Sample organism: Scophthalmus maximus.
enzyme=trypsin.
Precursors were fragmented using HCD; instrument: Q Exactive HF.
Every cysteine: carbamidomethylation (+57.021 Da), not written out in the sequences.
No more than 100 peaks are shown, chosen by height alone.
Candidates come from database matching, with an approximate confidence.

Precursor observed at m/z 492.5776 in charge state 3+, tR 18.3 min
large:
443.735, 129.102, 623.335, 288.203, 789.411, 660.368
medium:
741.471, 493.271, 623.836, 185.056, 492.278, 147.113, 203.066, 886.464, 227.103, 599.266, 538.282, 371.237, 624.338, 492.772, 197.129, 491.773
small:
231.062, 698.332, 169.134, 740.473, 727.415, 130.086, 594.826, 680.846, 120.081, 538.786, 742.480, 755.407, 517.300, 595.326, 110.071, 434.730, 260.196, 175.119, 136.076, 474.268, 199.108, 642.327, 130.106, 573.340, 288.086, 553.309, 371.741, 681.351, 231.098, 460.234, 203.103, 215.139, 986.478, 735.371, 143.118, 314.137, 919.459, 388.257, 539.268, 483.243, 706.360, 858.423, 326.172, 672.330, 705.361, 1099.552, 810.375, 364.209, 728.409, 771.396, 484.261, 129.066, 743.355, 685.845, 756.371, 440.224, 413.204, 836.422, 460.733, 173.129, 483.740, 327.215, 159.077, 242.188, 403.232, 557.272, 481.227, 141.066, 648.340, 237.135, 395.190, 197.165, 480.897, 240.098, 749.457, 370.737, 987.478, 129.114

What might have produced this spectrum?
{"DN[Deamidated]GIRPSSMEQLK": "99%"}

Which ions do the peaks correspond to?
129.10 → y1-18
129.11 → immonium R
130.09 → y1-17
130.11 → y1-18+i
147.11 → y1
203.07 → a2
231.06 → b2
242.19 → y2-18
260.20 → y2
288.09 → b3
327.22 → int(GIR)
388.26 → y3
460.23 → y8(2+)
460.73 → y8(2+)+i
517.30 → y4
538.28 → y9(2+)
538.79 → y9(2+)+i
557.27 → b5
594.83 → y10(2+)
595.33 → y10(2+)+i
623.34 → y11(2+)
623.84 → y11(2+)+i
624.34 → y11(2+)+2i
648.34 → y5
672.33 → y12-17(2+)
680.85 → y12(2+)
681.35 → y12(2+)+i
735.37 → y6
810.38 → b8-18
919.46 → y8

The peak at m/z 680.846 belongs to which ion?
m/z 680.846 is due to y12(2+), that is, the last 12 residues (NGIRPSSMEQLK), charge 2+.

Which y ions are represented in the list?
y1, y2, y3, y4, y5, y6, y8, y9, y10, y11 and y12.